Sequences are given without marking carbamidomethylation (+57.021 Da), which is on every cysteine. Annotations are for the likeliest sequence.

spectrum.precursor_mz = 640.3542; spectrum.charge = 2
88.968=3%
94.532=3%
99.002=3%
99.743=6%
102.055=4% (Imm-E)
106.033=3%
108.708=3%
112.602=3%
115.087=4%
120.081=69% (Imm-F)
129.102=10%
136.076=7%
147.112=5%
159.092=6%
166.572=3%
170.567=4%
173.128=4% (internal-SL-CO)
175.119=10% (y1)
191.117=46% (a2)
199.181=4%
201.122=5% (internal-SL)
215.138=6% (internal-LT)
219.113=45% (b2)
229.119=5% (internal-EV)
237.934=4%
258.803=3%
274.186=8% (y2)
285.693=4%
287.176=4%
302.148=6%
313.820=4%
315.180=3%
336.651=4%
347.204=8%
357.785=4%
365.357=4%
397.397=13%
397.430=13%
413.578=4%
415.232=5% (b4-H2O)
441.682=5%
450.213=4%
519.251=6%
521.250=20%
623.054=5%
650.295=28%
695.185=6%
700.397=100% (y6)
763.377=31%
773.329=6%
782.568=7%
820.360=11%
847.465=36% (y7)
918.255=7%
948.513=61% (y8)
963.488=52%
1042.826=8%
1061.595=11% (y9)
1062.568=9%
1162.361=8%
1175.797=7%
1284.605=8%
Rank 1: AFLTFPSLEVR
Probability: 99%
Runners-up: none in contention
Molecular formula: C61H94N14O16
Share of listed intensity explained: 52%
Cleavages seen: 6 of 10
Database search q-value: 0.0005
Protein match: RRM domain-containing protein (A0A5K4EZF5)
Protein's organism: Schistosoma mansoni
Precursor neutral mass: 1278.694 Da
Likely also present: FAVSLLEAMSGR, 2+, precursor 640.83. Ions: 450.213 [y4] | 521.250 [y5] | 650.295 [y6] | 763.377 [y7] | 963.488 [y9]

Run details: The biological source of the sample is Schistosoma mansoni. Recorded for this sample: material: esophageal fragment of adult worm; time: adult, 45 days after mouse infection. The proteins were cleaved with trypsin. For these measurements the instrument was Q Exactive HF.